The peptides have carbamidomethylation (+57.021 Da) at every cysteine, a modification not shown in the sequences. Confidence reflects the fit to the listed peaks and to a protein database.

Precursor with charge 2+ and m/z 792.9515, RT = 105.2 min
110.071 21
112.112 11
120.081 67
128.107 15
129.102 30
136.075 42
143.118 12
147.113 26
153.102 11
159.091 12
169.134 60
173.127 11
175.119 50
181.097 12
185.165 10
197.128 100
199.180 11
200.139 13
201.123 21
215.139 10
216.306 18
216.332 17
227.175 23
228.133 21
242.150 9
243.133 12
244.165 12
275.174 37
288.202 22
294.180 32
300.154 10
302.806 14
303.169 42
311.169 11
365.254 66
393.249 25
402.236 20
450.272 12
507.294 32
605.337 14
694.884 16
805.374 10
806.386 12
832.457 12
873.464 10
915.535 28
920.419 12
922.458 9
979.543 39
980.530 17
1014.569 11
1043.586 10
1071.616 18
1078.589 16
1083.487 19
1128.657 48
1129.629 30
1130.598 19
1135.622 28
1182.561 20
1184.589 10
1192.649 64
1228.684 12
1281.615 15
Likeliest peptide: (+26)-LGPVGGVFNLAM(ox)VLR (high)
Mods: an acetaldehyde adduct on the N-terminus and oxidation on M12 | Monoisotopic mass: 1583.8858 Da | Precursor error: +1.7 ppm | Matched intensity: 53% | Bonds covered: 10 of 14 | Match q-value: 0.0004 | Protein match: Fatty acid synthase (Fasn, P19096) | Protein positions: 1955-1969 | Taxon: Mus musculus | Order not fixed by the main ion series: L1-G2, N9-L10, A11-V13
Fragment matches: 175.119 [y1], 288.202 [y2], 605.337 [y5], 832.457 [y7], 979.543 [y8], 1078.589 [y9], 1135.622 [y10], 1192.649 [y11], 694.884 [y13 2+], 197.128 [b2], 294.180 [b3], 393.249 [b4], 450.272 [b5], 507.294 [b6], 915.535 [y8-CH4SO], 1128.657 [y11-CH4SO], 112.112 [a1], 169.134 [a2], 365.254 [a4], 200.139 [int NL-CO], 228.133 [int NL], 311.169 [int GPVG], 120.081 [imm. F]

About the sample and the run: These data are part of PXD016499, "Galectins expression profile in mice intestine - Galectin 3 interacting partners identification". Sample origin: Mus musculus. Experimental condition: strain: C57BL/6; material: jejunum enterocytes. Digested with trypsin. Ions fragmented via HCD.